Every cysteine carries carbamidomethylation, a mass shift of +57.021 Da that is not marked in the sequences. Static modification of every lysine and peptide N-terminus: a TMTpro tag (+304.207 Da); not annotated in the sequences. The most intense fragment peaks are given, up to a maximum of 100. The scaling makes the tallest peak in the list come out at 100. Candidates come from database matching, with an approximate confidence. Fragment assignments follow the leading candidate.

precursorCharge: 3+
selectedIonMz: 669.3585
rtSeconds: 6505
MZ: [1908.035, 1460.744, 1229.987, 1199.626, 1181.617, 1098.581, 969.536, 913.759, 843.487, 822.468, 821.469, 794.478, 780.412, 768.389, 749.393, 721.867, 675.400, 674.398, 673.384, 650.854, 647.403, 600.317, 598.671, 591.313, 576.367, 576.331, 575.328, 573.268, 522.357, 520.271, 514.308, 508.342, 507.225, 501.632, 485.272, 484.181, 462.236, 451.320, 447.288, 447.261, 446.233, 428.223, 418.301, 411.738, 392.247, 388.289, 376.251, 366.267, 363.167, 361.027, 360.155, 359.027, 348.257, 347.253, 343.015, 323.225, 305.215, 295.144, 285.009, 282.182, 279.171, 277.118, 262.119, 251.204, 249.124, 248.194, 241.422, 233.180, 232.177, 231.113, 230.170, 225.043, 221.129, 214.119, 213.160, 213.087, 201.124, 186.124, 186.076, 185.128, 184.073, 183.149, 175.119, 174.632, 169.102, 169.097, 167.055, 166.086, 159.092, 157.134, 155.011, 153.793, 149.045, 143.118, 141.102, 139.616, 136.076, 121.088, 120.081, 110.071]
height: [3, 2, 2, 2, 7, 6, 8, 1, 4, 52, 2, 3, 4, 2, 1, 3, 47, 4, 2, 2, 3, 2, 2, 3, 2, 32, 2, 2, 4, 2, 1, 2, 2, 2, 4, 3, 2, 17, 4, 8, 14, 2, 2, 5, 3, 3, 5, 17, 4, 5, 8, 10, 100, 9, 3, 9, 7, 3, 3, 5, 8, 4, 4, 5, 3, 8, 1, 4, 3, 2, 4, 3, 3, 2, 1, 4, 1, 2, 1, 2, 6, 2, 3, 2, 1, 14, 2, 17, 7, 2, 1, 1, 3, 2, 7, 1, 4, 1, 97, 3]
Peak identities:
m/z 166.086: y1 +F
m/z 279.171: y2 +L
m/z 447.261: y4 +PA
m/z 376.251: b1 +A
m/z 447.288: b2 +A
m/z 576.331: b3 +E
m/z 675.400: b4 +V
m/z 822.468: b5 +F
m/z 969.536: b6 +F
m/z 1098.581: b7 +E
m/z 1199.626: b8 +T
m/z 1460.744: b10 +FN
m/z 1181.617: b8-H2O
m/z 348.257: a1
m/z 647.403: a4
m/z 794.478: a5
m/z 141.102: PA-CO internal
m/z 157.134: AL-CO internal
m/z 169.097: PA internal
m/z 185.128: AL internal
m/z 186.124: NV-CO internal
m/z 214.119: NV internal
m/z 221.129: TF-CO internal
m/z 231.113: TF-H2O internal
m/z 249.124: TF internal
m/z 262.119: FN internal
m/z 277.118: FE internal
m/z 282.182: PAL internal
m/z 295.144: FF internal
m/z 363.167: TFN internal
m/z 462.236: TFNV internal
m/z 120.081: immonium F
m/z 305.215: cleaved tag
Best hit: AAEVFFETFNVPALF, high
Calculated monoisotopic mass: 2005.0522 Da; Share of listed intensity explained: 65%; Cleavages seen: 12 of 14; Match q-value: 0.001; Measured neutral mass: 2005.054 Da

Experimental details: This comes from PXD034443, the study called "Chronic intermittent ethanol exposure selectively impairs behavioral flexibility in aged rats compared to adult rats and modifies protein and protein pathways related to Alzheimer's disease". The sample was prepared from Rattus norvegicus. Conditions of this sample: material: hippocampus; time: aged (70 weeks old at start); tmt mix: ethanol gavage and water gavage rats; fraction: 13. Protease for the digest: trypsin. Measured on Q Exactive HF.